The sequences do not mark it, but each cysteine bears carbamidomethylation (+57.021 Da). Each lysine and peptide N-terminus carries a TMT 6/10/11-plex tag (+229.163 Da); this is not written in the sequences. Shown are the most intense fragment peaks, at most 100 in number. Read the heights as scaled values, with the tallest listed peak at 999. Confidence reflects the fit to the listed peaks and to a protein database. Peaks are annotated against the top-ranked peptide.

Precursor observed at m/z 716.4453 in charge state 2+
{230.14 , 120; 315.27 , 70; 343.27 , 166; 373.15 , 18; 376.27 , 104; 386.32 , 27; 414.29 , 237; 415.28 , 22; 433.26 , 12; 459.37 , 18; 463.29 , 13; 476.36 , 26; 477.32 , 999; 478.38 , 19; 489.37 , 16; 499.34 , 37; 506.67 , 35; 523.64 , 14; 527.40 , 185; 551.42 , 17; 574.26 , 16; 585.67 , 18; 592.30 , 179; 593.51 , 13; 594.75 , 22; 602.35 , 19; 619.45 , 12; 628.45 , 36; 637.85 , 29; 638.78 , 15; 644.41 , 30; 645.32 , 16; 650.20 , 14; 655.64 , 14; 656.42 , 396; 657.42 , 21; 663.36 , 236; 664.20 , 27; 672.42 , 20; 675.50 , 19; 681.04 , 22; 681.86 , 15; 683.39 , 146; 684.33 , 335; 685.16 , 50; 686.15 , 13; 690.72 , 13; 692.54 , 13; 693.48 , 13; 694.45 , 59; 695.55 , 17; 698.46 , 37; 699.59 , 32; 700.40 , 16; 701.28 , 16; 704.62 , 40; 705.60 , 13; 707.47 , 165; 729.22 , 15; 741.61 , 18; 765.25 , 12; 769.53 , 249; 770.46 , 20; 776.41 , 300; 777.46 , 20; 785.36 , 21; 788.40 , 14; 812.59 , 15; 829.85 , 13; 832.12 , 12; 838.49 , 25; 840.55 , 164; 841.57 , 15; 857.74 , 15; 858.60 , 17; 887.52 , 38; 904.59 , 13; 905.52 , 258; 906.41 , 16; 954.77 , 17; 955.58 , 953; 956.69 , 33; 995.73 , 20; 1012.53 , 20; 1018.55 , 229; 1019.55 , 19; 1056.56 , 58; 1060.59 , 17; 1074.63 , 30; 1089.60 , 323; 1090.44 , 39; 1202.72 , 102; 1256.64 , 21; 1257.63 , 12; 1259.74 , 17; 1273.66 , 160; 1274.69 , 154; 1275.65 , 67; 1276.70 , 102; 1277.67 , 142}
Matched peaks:
ion	m/z
y1 +K	376.27
y2 +T	477.32
y3 +D	592.30
y4 +A	663.36
y5 +L	776.41
y6 +E	905.52
y7 +L	1018.55
y8 +A	1089.60
b1 +L	343.27
b2 +A	414.29
b3 +L	527.40
b4 +E	656.42
b5 +L	769.53
b6 +A	840.55
b7 +D	955.58
b8 +T	1056.56
y6-H2O	887.52
a1	315.27
a2	386.32
a3	499.34
a4	628.45
precursor-H2O++	707.47
b2 isotope	415.28
y2 isotope	478.38
b4 isotope	657.42
y4 isotope	664.20
b5 isotope	770.46
y5 isotope	777.46
b6 isotope	841.57
y6 isotope	906.41
b7 isotope	956.69
y7 isotope	1019.55
y8 isotope	1090.44
Peptide call: LALELADTK
Estimated confidence: very high
Elemental formula: C59[13C]8H116N12[15N]2O19
Explained intensity: 70%
Cleavages seen: 8 of 8

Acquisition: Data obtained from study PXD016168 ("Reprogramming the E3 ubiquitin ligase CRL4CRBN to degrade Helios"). The biological material was derived from Homo sapiens. Sample details: run type: fraction series; strain: Jurkat; material: cells; health: T-cell acute lymphoblastic leukemia cell line; time: 4 hours; tmt channels: vehicle (DMSO) x3, ALV1 1 µM, ALV2 1 µM; fraction: 5. enzyme=trypsin. Acquisition: CID on Orbitrap Fusion Lumos. Expect fragment mass errors of up to 0.5 m/z.